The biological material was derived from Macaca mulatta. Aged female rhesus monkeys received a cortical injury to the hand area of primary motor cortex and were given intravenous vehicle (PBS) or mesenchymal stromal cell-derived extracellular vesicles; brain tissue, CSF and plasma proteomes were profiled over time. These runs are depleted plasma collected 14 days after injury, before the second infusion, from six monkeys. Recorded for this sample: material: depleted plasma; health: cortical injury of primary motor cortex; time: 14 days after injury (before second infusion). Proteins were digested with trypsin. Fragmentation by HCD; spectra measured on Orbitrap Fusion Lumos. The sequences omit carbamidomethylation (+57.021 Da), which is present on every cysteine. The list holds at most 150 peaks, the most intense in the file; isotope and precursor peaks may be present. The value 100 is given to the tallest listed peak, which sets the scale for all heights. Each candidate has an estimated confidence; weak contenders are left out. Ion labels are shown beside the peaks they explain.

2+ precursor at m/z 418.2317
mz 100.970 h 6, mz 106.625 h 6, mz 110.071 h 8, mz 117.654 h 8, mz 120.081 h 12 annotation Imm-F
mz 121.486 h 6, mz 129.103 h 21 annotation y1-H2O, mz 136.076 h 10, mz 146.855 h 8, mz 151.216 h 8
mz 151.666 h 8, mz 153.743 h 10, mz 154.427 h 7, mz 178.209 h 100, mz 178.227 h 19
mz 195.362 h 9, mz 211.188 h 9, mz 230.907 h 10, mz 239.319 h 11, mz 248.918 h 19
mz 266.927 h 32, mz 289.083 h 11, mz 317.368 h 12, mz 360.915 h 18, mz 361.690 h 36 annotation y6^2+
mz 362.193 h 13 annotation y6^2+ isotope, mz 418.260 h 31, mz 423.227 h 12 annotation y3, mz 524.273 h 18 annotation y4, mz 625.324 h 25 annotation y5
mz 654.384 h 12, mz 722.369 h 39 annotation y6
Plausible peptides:
* IPTTFEK [secure]
PTMs: none; Calculated monoisotopic mass: 834.4487 Da; Error: +0.2 ppm; Explained intensity: 32%; Cleavages seen: 4 of 6; Taxon: Macaca mulatta; Neutral mass: 834.449 Da